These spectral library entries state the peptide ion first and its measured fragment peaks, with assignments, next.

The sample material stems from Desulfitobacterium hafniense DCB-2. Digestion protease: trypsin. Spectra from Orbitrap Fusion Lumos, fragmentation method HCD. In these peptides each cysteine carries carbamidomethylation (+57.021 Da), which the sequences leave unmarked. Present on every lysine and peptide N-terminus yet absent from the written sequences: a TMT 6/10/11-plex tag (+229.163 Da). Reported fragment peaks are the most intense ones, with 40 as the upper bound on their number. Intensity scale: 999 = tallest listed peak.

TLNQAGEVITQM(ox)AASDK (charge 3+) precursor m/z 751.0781
110.072:177
136.077:94
156.078:106
169.135:62
173.151:68
178.251:341
188.161:62
197.130:61
213.089:64
230.172:999 tag ion
315.262:168
331.220:95 b1+
343.257:252
376.279:495 y1+
444.307:108 b2+
471.317:223
477.328:92
491.306:106 y2+
492.270:98
542.390:79
552.350:91
558.350:85 b3+
570.386:141
578.339:167 y3+
614.377:62
616.356:83
649.378:142 y4+
673.449:84
686.409:109 b4+
687.428:147
720.416:133 y5+
757.449:72 b5+
803.450:70 y6-CH4SO+
814.468:110 b6+
915.513:85 a7+
931.479:67
943.513:423 b7+
1042.581:236 b8+
1103.688:80
1155.664:67 b9+
Confidence in the match: confident, 99%

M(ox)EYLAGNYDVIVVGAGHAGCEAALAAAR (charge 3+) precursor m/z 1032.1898
110.072:532 imm. H
136.077:474 imm. Y
175.120:309 y1+
178.252:627
230.172:578 tag ion
376.279:177
433.139:185
442.255:191 b2-CH4SO+
450.166:268 internal-GNYD
506.253:172 b2+
521.204:236
552.350:207
594.289:161
605.319:355 b3-CH4SO+
643.394:321 y7+
669.318:442 b3+
718.403:672 b4-CH4SO+
782.403:858 b4+
789.441:525 b5-CH4SO+
846.463:280 b6-CH4SO+
853.440:824 b5+
869.501:234
910.464:289 b6+
933.499:285
960.508:396 b7-CH4SO+
989.491:991 y10+
1024.506:384 b7+
1060.529:999 y11+
1197.587:290 y12+
1238.599:964 b9-CH4SO+
1254.609:489 y13+
1302.598:623 b9+
1325.646:301 y14+
1337.668:342 b10-CH4SO+
1382.669:942 y15+
1401.669:217 b10+
1450.751:157 b11-CH4SO+
1481.737:610 y16+
1580.806:286 y17+
1581.810:333 y17+ 13C
Confidence in the match: confident, 99%

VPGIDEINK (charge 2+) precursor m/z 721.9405
155.083:74 internal-PG
173.151:39
175.158:25
176.161:32
178.250:27
186.154:29
188.161:42
229.168:21
230.172:999 tag ion
268.168:35 internal-PGI
301.246:462 a1+
329.241:390 b1+
376.279:102 y1+
383.195:97 internal-PGID
473.296:25 y2-NH3+
483.317:26 b3+
484.244:27
490.323:193 y2+
512.239:83 internal-PGIDE
557.823:40 y8++
597.329:28
603.408:122 y3+
625.324:30 internal-PGIDEI
711.430:55 b5+
714.441:27 y4-H2O+
732.451:148 y4+
757.378:24
840.474:45 b6+
847.479:127 y5+
956.512:31
959.522:32
960.567:23 y6+
1017.586:91 y7+
1096.629:34 y8-H2O+
1097.615:41 y8-NH3+
1114.639:683 y8+
1213.709:31
1284.748:41
1285.745:58
1287.754:45
Confidence in the match: confident, 99%